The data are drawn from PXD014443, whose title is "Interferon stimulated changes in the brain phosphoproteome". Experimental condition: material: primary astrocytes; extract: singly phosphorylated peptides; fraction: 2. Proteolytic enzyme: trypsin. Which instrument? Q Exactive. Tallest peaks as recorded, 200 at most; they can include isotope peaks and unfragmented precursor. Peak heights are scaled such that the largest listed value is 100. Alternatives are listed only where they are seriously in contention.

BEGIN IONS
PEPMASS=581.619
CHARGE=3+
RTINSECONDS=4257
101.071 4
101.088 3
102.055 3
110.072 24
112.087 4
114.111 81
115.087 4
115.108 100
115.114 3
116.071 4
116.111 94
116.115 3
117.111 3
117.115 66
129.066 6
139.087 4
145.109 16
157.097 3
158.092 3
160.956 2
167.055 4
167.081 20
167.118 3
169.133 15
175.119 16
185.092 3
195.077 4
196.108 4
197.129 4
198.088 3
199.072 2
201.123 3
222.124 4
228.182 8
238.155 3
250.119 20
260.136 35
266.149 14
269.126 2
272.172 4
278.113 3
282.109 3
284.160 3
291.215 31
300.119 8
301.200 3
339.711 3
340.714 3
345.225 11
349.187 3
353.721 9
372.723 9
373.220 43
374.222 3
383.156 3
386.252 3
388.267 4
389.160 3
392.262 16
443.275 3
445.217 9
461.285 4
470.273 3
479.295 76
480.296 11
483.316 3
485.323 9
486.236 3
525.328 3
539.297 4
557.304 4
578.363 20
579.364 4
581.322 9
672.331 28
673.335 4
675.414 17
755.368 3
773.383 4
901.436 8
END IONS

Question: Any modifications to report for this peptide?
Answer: Yes. To be listed: an iTRAQ 4-plex tag on the N-terminus, phosphorylation on S8 and an iTRAQ 4-plex tag on K13.

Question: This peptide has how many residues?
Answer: The peptide has 13 residues.

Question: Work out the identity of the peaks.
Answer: 101.071 Imm-Q | 114.111 reporter | 115.108 reporter | 115.114 reporter | 116.111 reporter | 116.115 reporter | 117.111 reporter | 117.115 reporter | 145.109 tag ion | 157.097 int PS-CO | 167.081 int PS-H2O | 169.133 int PV-CO | 185.092 int PS | 197.129 int PV | 260.136 b1 | 266.149 int PVS-H2O | 282.109 int PSD-H2O | 284.160 int PVS | 291.215 y1 | 300.119 int PSD | 345.225 a2 | 372.723 y6-H3PO4²⁺ | 373.220 b2 | 374.222 b2+i | 392.262 y2 | 461.285 y3-H2O | 470.273 b3 | 479.295 y3 | 480.296 y3+i | 539.297 b4-H2O | 557.304 b4 | 578.363 y4 | 579.364 y4+i | 672.331 b5 | 673.335 b5+i | 675.414 y5 | 755.368 b6-H2O | 773.383 b6 | 901.436 b7

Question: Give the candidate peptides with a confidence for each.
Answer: (+144.10)-DIPSDTQS(+79.97)PVSTK(+144.10)
Confidence: 0.99

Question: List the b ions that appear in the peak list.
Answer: b1, b2, b3, b4, b5, b6 and b7.

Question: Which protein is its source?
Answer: Myb-binding protein 1A (Mybbp1a, Q7TPV4), residues 1157 to 1169.

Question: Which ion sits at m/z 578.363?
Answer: What appears at m/z 578.363 is y4, namely the last 4 residues (VSTK), charge 1+.